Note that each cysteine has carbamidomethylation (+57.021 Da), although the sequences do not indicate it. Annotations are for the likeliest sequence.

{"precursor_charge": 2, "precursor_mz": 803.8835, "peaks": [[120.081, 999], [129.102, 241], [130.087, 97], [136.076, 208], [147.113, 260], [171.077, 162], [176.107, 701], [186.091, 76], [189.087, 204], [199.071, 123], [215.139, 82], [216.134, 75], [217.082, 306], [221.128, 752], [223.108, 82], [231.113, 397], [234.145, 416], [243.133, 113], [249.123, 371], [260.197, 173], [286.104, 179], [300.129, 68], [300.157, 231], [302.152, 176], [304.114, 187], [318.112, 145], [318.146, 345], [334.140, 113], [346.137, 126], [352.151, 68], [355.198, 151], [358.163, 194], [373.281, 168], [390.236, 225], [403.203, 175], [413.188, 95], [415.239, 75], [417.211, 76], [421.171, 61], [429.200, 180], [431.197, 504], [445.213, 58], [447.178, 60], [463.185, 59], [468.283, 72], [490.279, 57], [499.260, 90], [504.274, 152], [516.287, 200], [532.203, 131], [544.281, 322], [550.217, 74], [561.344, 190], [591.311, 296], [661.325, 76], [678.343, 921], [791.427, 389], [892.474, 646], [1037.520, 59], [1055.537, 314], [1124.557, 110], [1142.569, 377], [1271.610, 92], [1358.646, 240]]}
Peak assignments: 120.081 (imm F) | 129.102 (y1-H2O) | 130.087 (y1-NH3) | 136.076 (imm Y) | 147.113 (y1) | 171.077 (internal-TS-H2O) | 189.087 (internal-TS) | 199.071 (internal-SE-H2O) | 215.139 (internal-TI) | 216.134 (y2-H2O) | 217.082 (internal-SE) | 221.128 (a2) | 231.113 (b2-H2O) | 234.145 (y2) | 249.123 (b2) | 286.104 (internal-SES-H2O) | 304.114 (internal-SES) | 318.146 (b3-H2O) | 334.140 (internal-SYT-H2O) | 346.137 (internal-SSNG) | 352.151 (internal-SYT) | 390.236 (y4) | 504.274 (y5) | 591.311 (y6) | 678.343 (y7) | 791.427 (y8) | 892.474 (y9) | 1037.520 (y10-H2O) | 1055.537 (y10) | 1124.557 (y11-H2O) | 1142.569 (y11) | 1271.610 (y12) | 1358.646 (y13)
Best hit: FTSESYTISSNGVSK (firm)
Molecular formula: C69H107N17O27
Calculated monoisotopic mass: 1605.7522 Da
Precursor error: +0.1 ppm
Share of listed intensity explained: 66%
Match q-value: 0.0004
Neutral mass: 1605.752 Da
Stretches of unproven order: F1-T2, G12-V13

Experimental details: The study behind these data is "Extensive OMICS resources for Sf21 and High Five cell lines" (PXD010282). Organisms in this study: Spodoptera frugiperda and Trichoplusia ni. Experimental condition: strain: Sf21; material: cells; extract: tryptic peptides, high pH reversed-phase prefractionated; method: MaxQuant Andromeda peak list, HCD FTMS. Protease: trypsin. The peak lists were processed by MaxQuant, which moves fragments of known charge to their 1+ m/z.